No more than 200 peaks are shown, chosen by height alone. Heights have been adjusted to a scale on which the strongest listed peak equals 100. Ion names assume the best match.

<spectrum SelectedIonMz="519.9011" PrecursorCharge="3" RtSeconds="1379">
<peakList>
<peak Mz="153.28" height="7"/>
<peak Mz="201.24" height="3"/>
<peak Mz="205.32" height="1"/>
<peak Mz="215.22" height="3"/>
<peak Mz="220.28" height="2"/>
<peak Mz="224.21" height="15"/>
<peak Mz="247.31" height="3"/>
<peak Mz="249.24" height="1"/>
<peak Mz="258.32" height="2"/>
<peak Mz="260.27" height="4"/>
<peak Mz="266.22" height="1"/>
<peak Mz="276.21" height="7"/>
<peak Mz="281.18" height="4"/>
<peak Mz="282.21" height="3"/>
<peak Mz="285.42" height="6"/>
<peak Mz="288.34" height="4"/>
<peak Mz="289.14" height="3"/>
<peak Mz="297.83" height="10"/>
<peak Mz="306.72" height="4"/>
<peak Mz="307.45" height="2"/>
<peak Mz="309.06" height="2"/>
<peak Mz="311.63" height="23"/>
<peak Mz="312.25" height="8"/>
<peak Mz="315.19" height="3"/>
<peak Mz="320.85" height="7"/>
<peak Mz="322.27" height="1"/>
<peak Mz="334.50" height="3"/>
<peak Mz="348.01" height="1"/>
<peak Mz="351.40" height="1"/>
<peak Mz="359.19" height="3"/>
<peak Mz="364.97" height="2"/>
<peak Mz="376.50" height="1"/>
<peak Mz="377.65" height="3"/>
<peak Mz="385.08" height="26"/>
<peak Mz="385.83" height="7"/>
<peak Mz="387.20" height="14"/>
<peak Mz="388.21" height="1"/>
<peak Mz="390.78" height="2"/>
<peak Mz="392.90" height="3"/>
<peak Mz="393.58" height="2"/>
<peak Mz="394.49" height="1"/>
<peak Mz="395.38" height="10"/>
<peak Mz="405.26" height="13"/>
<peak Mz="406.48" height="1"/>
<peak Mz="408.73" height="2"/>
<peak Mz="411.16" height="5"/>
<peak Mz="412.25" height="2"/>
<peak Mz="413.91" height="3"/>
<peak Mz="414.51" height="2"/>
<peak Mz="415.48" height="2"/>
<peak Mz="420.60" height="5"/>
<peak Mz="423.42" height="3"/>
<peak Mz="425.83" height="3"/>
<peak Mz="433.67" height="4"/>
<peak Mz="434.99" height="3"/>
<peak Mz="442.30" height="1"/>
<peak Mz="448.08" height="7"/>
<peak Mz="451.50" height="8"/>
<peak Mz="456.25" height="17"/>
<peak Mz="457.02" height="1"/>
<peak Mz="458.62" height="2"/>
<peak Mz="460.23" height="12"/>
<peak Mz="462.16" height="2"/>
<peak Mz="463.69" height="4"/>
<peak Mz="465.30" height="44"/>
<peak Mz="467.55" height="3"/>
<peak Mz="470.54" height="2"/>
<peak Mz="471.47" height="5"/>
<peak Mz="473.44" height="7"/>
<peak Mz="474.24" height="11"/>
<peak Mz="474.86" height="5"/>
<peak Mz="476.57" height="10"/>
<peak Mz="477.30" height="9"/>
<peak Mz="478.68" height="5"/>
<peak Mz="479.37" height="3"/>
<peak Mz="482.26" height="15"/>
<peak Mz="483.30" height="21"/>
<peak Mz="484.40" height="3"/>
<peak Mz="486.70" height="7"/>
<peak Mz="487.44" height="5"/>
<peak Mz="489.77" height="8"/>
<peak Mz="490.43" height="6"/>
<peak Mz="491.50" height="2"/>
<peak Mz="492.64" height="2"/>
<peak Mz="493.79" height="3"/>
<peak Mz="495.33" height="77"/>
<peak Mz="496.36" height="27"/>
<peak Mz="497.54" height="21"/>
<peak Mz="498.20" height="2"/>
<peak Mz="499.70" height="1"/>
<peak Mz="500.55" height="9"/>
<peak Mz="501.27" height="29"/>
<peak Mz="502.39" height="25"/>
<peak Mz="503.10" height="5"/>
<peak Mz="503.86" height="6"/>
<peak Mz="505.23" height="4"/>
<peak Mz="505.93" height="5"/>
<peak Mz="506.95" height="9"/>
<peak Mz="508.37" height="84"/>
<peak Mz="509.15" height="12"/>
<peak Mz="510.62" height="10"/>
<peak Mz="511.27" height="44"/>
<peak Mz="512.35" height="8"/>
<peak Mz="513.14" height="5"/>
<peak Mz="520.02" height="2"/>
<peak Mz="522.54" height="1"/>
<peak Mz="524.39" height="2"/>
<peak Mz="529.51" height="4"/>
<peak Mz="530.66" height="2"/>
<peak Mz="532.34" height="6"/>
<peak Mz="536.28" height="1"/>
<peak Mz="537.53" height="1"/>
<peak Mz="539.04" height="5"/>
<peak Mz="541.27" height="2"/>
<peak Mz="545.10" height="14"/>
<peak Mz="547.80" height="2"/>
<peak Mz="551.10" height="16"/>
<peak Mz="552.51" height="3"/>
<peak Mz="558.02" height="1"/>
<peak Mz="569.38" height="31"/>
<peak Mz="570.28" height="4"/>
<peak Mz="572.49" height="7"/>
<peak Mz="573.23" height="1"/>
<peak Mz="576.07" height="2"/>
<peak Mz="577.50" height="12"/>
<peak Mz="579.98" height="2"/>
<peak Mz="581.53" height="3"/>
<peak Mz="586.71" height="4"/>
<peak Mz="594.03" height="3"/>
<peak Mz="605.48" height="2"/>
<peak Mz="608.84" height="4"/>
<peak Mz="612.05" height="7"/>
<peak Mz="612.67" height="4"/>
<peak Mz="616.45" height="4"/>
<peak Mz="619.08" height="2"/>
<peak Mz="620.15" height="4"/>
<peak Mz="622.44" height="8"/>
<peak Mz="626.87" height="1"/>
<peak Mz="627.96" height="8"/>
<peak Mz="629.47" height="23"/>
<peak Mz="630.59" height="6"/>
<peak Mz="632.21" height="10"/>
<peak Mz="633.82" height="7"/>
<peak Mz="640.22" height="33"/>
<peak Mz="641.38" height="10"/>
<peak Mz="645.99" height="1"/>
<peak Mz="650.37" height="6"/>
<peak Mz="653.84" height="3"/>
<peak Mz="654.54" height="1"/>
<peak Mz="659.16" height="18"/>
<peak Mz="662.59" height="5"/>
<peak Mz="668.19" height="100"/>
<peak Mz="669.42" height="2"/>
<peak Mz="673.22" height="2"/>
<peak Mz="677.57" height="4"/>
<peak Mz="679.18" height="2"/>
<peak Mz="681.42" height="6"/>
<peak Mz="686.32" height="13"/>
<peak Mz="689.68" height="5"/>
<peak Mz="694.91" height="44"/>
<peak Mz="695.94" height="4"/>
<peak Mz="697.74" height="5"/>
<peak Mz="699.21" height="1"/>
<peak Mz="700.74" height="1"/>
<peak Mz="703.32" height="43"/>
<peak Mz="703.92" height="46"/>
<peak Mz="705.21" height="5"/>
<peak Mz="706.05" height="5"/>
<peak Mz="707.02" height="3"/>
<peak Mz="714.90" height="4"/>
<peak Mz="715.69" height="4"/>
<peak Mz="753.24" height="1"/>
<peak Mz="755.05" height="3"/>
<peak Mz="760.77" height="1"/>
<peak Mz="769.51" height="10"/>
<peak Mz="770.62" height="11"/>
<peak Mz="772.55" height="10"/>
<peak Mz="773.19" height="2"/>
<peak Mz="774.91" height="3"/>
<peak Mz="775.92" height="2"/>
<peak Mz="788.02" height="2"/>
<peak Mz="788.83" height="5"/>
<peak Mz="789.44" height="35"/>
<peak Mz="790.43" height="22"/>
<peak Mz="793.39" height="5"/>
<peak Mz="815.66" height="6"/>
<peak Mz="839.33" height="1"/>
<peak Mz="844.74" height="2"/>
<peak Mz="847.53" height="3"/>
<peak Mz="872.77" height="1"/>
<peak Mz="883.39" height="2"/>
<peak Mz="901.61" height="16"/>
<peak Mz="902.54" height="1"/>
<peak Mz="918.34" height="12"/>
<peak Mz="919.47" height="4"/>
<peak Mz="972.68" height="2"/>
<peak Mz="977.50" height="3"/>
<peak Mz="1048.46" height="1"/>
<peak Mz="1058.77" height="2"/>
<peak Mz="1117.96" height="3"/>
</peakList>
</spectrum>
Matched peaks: 153.28 [y1 +K(+6)]; 224.21 [y2 +A]; 387.20 [y3 +Y]; 501.27 [y4 +N]; 629.47 [y5 +Q]; 789.44 [y6 +C(cam)]; 395.38 [y6++]; 918.34 [y7 +E]; 495.33 [y8++ +A]; 411.16 [b4]; 482.26 [b5 +A]; 569.38 [b6 +S]; 640.22 [b7 +A]; 769.51 [b8 +E]; 385.08 [b8++]; 465.30 [b9++ +C(cam)]; 668.19 [b12++ +QNY]; 703.32 [b13++ +A]; 483.30 [y4-H2O]; 456.25 [b9-H2O++]; 577.50 [b11-H2O++]; 388.21 [y3 13C]; 484.40 [y4-H2O 13C]; 570.28 [b6 13C]; 630.59 [y5 13C]; 641.38 [b7 13C]; 790.43 [y6 13C]; 919.47 [y7 13C]
Likeliest peptide: HMAAASAEC(cam)QNYAK(+6) [0.99]
Molecular formula: C57[13C]6H98N20O22S2
Error: +0.5 ppm
Explained intensity: 39%
Bond coverage: 10 of 13
From protein: Ribosome-binding protein 1 (Rrbp1, Q99PL5)
Organism: Mus musculus
Neutral mass: 1556.681 Da

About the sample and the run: The sample analysed here came from Mus musculus. Recorded for this sample: strain: TtT/GF; material: cultured cells; silac mix: vehicle (light) and TGFβ (heavy); fraction: fraction 12. Protease: trypsin. The mass spectrometer was LTQ Orbitrap. Fragments were measured at unit resolution, so match them within 0.5 m/z.